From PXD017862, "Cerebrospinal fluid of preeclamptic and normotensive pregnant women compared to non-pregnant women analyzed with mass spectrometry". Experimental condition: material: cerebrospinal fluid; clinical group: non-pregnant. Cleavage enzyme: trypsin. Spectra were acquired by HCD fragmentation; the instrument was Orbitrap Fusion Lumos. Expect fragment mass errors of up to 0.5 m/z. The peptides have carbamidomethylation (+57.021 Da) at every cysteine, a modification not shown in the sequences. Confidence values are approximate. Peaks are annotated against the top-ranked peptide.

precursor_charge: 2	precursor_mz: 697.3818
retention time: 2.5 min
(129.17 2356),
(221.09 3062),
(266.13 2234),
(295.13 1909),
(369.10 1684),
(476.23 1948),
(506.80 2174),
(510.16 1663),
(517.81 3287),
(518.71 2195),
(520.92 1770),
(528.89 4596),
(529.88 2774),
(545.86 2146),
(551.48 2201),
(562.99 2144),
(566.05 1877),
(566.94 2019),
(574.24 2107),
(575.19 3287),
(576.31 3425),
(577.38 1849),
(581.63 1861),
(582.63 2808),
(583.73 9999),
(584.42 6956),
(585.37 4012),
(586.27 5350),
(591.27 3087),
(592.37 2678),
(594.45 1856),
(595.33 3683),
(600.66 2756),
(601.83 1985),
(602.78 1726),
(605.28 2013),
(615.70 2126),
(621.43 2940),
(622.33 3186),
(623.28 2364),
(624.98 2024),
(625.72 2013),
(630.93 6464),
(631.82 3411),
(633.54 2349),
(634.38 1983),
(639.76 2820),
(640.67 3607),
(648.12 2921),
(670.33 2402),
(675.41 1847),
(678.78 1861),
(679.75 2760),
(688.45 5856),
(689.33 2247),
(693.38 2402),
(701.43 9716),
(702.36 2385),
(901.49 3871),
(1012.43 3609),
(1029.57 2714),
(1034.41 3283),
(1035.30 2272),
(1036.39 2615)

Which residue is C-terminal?
Lysine, written K.

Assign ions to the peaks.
{"701.43": "y7", "901.49": "y9 +TV", "1029.57": "y10 +Q", "583.73": "y11 2+ +H", "648.12": "y12 2+ +K", "594.45": "b5", "693.38": "b6 +V", "129.17": "y1-H2O", "576.31": "b5-H2O", "675.41": "b6-H2O", "476.23": "y5 or b4-NH3", "688.45": "precursor-H2O 2+", "702.36": "y7 13C"}

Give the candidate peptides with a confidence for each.
#1 VKHQTVPQNTGGK 99%